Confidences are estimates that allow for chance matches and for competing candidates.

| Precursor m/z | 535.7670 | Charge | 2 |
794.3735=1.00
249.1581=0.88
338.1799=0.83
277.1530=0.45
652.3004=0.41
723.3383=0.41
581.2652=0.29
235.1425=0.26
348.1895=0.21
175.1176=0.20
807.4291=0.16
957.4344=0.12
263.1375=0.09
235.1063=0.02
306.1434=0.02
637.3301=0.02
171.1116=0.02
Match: LYAAAGADYR 99%
Modified residues: none | Chemical formula: C48H71N13O15 | Calculated monoisotopic mass: 1069.5193 Da | Mass error: +0.2 ppm | Backbone bonds with an ion: 7 of 9
Peak labels:
794.3735=1.00 [y8]
249.1581=0.88 [a2]
338.1799=0.83 [y2]
277.1530=0.45 [b2]
652.3004=0.41 [y6]
723.3383=0.41 [y7]
581.2652=0.29 [y5]
235.1425=0.26 [?]
348.1895=0.21 [b3]
175.1176=0.20 [y1]
807.4291=0.16 [?]
957.4344=0.12 [y9]
263.1375=0.09 [?]
235.1063=0.02 [YA internal]
306.1434=0.02 [YAA internal]
637.3301=0.02 [?]
171.1116=0.02 [?]

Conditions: Conditions of this sample: organism: Homo sapiens; material: dental calculus (archaeological); extract: SP3 protein extraction, trypsin digest. enzyme=trypsin. What were the spectra measured on? Q Exactive.